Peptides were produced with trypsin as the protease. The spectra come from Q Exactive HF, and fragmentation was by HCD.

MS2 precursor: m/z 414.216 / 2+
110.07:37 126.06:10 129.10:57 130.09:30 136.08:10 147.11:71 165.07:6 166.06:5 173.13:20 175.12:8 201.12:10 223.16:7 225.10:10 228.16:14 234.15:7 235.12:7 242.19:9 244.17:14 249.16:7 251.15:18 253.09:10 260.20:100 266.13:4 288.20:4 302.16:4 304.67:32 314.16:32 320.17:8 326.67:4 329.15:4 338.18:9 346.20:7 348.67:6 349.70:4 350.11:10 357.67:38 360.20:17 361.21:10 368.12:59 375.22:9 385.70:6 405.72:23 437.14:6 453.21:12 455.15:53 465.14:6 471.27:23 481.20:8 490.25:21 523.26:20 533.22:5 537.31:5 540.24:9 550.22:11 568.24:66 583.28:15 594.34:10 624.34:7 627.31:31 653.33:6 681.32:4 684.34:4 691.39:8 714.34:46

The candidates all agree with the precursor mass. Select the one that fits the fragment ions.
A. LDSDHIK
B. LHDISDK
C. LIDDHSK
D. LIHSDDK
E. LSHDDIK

Selected: E, LSHDDIK.

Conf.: very high
Assignments:
110.07: imm H
129.10: y1-H2O
130.09: y1-NH3
147.11: y1
173.13: a2
201.12: b2
225.10: int. SH
242.19: y2-H2O
253.09: int. HD
260.20: y2
314.16: y5(2+)
320.17: b3-H2O
338.18: b3
348.67: y6-H2O(2+)
357.67: y6(2+)
368.12: int. HDD
375.22: y3
453.21: b4
455.15: int. SHDD
481.20: int. HDDI
490.25: y4
540.24: a5
550.22: b5-H2O
568.24: b5
627.31: y5
653.33: a6
681.32: b6
714.34: y6